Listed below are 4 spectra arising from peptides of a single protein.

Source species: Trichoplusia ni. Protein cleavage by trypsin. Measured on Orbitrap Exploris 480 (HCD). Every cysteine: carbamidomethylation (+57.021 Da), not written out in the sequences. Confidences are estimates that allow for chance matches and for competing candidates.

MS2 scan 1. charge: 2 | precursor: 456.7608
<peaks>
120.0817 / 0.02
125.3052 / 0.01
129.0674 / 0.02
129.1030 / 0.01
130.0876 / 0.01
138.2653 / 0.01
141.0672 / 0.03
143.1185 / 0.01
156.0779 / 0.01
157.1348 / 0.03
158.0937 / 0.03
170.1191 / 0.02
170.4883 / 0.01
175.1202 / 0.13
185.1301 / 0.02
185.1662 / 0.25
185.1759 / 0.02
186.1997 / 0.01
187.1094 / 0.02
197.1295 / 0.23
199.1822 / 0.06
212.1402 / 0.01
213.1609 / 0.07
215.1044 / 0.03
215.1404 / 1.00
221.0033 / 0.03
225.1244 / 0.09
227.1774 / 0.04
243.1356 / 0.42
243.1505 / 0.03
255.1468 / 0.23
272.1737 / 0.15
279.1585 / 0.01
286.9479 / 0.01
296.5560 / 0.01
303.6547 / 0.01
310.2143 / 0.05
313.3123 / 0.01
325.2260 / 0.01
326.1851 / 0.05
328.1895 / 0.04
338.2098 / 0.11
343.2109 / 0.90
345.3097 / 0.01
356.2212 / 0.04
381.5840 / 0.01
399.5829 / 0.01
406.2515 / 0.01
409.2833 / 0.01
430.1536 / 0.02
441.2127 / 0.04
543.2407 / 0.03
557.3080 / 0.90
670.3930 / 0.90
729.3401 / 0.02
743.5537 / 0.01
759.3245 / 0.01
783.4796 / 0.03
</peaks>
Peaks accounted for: 175.1202 = y1 | 272.1737 = y2 | 343.2109 = y3 | 557.3080 = y5 | 279.1585 = y5(2+) | 670.3930 = y6 | 783.4796 = y7 | 243.1356 = b2 | 356.2212 = b3 | 158.0937 = y1-NH3 | 255.1468 = y2-NH3 | 326.1851 = y3-NH3 | 441.2127 = y4-NH3 | 225.1244 = b2-H2O | 338.2098 = b3-H2O | 215.1404 = a2 | 185.1662 = int(LV-CO) | 187.1094 = int(VD-CO) | 199.1822 = int(LL-CO) | 213.1609 = int(LV) | 215.1044 = int(VD) | 227.1774 = int(LL) | 328.1895 = int(LVD)
Peptide call: ELLVDAPR
Confidence: 0.99

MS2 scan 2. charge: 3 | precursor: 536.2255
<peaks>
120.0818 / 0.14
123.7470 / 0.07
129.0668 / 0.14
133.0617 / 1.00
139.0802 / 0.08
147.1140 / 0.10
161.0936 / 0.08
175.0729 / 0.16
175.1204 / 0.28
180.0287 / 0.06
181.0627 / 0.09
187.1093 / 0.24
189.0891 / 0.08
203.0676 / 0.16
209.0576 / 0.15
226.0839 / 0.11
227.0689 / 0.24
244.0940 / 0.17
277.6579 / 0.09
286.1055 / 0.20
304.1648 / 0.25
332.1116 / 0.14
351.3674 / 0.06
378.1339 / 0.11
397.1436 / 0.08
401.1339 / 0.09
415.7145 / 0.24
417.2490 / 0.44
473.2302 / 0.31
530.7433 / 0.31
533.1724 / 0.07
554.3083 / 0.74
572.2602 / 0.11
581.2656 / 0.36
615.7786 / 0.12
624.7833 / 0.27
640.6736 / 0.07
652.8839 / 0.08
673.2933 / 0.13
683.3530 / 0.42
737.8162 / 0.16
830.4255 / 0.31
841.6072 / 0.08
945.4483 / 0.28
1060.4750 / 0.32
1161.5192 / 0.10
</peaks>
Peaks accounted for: 175.1204 = y1 | 304.1648 = y2 | 417.2490 = y3 | 554.3083 = y4 | 277.6579 = y4(2+) | 683.3530 = y5 | 830.4255 = y6 | 415.7145 = y6(2+) | 945.4483 = y7 | 473.2302 = y7(2+) | 1060.4750 = y8 | 530.7433 = y8(2+) | 1161.5192 = y9 | 581.2656 = y9(2+) | 624.7833 = y10(2+) | 244.0940 = b2 | 572.2602 = y9-H2O(2+) | 615.7786 = y10-H2O(2+) | 673.2933 = y11-H2O(2+) | 737.8162 = y12-NH3(2+) | 226.0839 = b2-H2O | 227.0689 = b2-NH3 | 161.0936 = int(ST-CO) | 175.0729 = int(DS-CO) | 189.0891 = int(ST) | 203.0676 = int(DS) | 332.1116 = int(TDD) | 378.1339 = int(DDF) | 120.0818 = immonium F
Peptide call: DQDSTDDFEHLER
Confidence: 0.99

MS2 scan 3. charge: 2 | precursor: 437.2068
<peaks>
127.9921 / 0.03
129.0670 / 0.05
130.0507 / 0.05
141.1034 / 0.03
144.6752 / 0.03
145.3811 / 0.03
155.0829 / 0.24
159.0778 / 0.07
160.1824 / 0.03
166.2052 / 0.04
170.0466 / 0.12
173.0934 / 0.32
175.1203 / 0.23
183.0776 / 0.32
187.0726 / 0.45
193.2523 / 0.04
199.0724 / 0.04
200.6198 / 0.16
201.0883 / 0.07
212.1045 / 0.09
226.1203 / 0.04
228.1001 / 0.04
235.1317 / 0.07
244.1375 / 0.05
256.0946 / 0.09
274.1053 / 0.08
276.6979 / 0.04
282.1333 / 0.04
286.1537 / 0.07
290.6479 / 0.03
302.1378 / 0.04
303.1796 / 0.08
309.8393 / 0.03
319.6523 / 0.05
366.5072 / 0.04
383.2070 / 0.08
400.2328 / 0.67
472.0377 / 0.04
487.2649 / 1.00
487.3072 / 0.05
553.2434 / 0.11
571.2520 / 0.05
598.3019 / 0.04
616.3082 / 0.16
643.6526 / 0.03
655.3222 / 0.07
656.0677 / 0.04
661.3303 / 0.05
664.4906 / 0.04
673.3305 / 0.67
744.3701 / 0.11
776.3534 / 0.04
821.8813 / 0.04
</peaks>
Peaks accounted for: 175.1203 = y1 | 303.1796 = y2 | 400.2328 = y3 | 487.2649 = y4 | 244.1375 = y4(2+) | 616.3082 = y5 | 673.3305 = y6 | 744.3701 = y7 | 201.0883 = b2 | 286.1537 = y2-NH3 | 383.2070 = y3-NH3 | 235.1317 = y4-H2O(2+) | 598.3019 = y5-H2O | 655.3222 = y6-H2O | 183.0776 = b2-H2O | 173.0934 = a2 | 129.0670 = int(AG) | 159.0778 = int(GE-CO) | 187.0726 = int(GE) | 226.1203 = int(PQ) | 256.0946 = int(GES-H2O) | 274.1053 = int(GES)
Peptide call: EAGESPQR
Confidence: 0.99

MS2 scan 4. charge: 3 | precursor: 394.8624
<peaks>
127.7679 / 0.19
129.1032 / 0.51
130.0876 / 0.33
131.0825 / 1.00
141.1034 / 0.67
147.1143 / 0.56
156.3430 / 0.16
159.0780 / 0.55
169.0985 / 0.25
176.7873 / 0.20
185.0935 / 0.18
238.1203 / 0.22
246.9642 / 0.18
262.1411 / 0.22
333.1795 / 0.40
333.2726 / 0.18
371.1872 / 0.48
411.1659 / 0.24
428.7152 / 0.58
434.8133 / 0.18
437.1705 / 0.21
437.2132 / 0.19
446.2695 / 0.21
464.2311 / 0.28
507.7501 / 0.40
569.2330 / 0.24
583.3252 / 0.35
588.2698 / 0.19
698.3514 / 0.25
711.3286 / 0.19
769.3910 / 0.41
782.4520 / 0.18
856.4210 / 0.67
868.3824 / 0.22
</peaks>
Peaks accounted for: 147.1143 = y1 | 262.1411 = y2 | 333.1795 = y3 | 446.2695 = y4 | 583.3252 = y5 | 698.3514 = y6 | 769.3910 = y7 | 856.4210 = y8 | 428.7152 = y8(2+) | 464.2311 = y9(2+) | 507.7501 = y10(2+) | 371.1872 = y11(3+) | 169.0985 = b2 | 129.1032 = y1-H2O | 130.0876 = y1-NH3 | 238.1203 = b3-H2O | 141.1034 = a2 | 131.0825 = int(SA-CO) | 159.0780 = int(SA) | 185.0935 = int(PS) | 411.1659 = int(SADH)
Peptide call: APSASADHIADK
Confidence: 0.99

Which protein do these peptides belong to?
Reticulon-like protein (LOC113497813, A0A7E5VYE6).

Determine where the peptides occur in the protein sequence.
DQDSTDDFEHLER (32-44), EAGESPQR (49-56), ELLVDAPR (71-78), APSASADHIADK (79-90).

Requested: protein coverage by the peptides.
The covered part amounts to 41 of 415 residues (10%).